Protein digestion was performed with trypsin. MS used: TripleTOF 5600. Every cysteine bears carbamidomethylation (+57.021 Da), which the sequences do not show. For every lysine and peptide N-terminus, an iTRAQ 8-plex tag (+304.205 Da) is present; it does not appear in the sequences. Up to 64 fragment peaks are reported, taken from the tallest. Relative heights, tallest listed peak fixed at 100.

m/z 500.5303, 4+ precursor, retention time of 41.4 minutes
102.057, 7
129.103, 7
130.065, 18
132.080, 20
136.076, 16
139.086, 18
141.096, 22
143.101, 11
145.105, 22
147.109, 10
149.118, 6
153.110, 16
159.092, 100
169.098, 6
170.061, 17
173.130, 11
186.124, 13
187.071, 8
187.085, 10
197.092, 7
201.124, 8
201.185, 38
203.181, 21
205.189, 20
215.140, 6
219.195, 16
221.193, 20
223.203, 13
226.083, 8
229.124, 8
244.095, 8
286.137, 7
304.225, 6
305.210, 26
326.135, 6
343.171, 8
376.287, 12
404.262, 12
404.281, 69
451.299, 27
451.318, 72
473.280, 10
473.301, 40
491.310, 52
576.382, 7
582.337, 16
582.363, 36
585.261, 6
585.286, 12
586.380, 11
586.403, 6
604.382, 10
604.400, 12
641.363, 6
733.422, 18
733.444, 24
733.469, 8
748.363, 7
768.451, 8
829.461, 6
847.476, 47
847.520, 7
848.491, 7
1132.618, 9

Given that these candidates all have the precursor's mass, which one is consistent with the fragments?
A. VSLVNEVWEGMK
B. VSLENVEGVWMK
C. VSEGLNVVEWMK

Result: B, VSLENVEGVWMK. Matching the b and y ions to the spectrum gives 5 for A, 9 for B and 5 for C.

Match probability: 0.99
Fragment assignments:
159.092	imm. W
173.130	int(SL-28)
187.071	int(EG)
201.124	int(SL)
226.083	int(EN-18)
244.095	int(EN)
376.287	a1
404.281	b1
451.318	y1
473.301	b2-18
491.310	b2
582.363	y2
586.380	b3-18
604.400	b3
733.444	b4
768.451	y3
829.461	b5-18
847.476	b5
1132.618	b8